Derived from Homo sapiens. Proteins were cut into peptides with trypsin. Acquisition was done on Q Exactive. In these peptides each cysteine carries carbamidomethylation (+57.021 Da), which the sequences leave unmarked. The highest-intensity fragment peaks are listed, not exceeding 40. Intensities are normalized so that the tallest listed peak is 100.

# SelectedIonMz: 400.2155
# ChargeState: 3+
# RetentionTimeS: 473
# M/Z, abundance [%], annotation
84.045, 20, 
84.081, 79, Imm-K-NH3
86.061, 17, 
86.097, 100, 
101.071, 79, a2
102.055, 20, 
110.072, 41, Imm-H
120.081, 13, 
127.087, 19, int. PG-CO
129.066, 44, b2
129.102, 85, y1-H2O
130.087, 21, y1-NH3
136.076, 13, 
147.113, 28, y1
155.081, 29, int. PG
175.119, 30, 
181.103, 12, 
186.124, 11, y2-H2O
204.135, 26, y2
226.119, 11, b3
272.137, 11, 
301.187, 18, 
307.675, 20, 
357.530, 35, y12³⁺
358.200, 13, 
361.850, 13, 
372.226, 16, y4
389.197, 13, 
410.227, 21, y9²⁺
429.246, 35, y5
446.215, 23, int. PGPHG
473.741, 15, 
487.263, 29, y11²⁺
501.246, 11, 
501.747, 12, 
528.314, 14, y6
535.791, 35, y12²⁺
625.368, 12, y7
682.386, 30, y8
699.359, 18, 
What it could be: {"GAPGPHGPVGPAGK": "99%"}
Modifications: none | Formula: C53H83N17O15 | Error: -0.7 ppm | Share of listed intensity explained: 66% | Source protein: Collagen alpha-2(I) chain (COL1A2, P08123) | Location: 961-974 | Observed mass: 1197.625 Da | Cleavage: one end was not made by the enzyme